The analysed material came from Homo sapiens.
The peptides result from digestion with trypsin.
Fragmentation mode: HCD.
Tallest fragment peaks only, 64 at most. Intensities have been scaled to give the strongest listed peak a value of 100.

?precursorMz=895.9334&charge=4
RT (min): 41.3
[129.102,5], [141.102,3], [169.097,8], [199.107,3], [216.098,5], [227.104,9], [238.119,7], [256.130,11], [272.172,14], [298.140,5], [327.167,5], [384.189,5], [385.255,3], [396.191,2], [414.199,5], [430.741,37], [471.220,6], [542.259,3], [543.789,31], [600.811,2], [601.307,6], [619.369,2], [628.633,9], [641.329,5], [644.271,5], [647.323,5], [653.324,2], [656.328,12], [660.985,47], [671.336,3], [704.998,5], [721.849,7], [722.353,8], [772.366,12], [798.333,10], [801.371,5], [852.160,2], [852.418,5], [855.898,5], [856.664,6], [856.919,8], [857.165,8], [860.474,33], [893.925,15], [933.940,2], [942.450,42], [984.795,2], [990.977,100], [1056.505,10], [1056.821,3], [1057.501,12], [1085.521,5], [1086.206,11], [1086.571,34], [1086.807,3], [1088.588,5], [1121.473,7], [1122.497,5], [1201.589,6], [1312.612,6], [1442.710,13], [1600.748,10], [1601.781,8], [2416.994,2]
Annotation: int. PA-CO (141.102), int. PA (169.097), int. PE-CO (199.107), int. SQ (216.098), int. PE (227.104), b3-H2O (238.119), b3 (256.130), y2 (272.172), int. PEA (298.140), b4 (327.167), int. PASGA (384.189), y3 (385.255), b5-H2O (396.191), b5 (414.199), y8++ (430.741), b6 (471.220), b7 (542.259), y10++ (543.789), y11++ (601.307), y5 (619.369), y19+++ (628.633), int. PEASQM (644.271), y20+++ (660.985), b15++ (671.336), y15-H2O++ (772.366), y16-NH3++ (801.371), y8 (860.474), y18++ (893.925), y19-NH3++ (933.940), y19++ (942.450), y20++ (990.977), y21++ (1056.505), y33+++ (1085.521), y10 (1086.571), y11 (1201.589), y26++ (1312.612), b17 (1600.748)
Suggested sequence: ASPASGASSIKPEASQMPPPAGGTSDDPEPSGPHLPR
Probability correct: 98%
Modified residues: none | Molecular formula: C151H238N44O55S | Theoretical neutral mass: 3579.6900 Da | Precursor mass error: +4.0 ppm | Protein match: Epithelial sodium channel subunit delta (SCNN1D, P51172) | Location: 739-775